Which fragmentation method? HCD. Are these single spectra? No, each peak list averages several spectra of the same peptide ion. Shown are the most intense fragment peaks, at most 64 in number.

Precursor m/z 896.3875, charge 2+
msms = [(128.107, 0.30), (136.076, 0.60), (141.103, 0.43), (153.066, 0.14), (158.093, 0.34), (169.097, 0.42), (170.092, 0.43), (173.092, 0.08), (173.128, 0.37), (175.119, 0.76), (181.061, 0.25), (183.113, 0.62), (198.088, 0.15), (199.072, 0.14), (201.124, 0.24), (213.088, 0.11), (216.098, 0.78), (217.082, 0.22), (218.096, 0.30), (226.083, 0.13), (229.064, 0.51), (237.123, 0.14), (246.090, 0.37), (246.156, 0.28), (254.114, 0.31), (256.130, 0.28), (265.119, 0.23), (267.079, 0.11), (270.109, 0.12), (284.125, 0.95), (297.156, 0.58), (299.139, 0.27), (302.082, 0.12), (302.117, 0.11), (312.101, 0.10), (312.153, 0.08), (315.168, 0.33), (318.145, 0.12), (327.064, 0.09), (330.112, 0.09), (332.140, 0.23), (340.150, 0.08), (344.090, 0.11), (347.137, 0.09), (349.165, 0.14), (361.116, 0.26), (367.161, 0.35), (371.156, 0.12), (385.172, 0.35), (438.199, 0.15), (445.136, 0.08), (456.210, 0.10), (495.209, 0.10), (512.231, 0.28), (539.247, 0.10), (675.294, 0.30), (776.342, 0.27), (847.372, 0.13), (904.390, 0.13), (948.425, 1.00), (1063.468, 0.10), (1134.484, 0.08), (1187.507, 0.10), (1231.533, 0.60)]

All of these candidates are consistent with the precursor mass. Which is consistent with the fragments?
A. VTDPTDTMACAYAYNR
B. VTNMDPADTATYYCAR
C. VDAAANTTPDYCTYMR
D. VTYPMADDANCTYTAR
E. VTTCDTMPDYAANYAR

VTNMDPADTATYYCAR, option B.

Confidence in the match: very high
Fragment assignments: 136.076 = immonium Y | 141.103 = int(PA-CO) | 158.093 = y1-NH3+ | 169.097 = int(PA) | 173.092 = int(TA) | 173.128 = a2+ | 175.119 = y1+ | 183.113 = b2-H2O+ | 198.088 = int(TN-H2O) | 199.072 = int(DT-H2O) | 201.124 = b2+ | 213.088 = int(DP) | 216.098 = int(TN) | 217.082 = int(DT) | 218.096 = int(NM-CO) | 237.123 = int(TY-CO) | 246.090 = int(NM) | 246.156 = y2+ | 265.119 = int(TY) | 267.079 = int(YC) | 284.125 = int(DPA) | 297.156 = b3-H2O+ | 315.168 = b3+ | 332.140 = y3-NH3+ | 347.137 = int(TNM) | 349.165 = y3+ | 361.116 = int(NMD) | 385.172 = int(PADT) | 456.210 = int(PADTA) | 495.209 = y4-NH3+ | 512.231 = y4+ | 675.294 = y5+ | 776.342 = y6+ | 847.372 = y7+ | 948.425 = y8+ | 1063.468 = y9+ | 1134.484 = y10+ | 1231.533 = y11+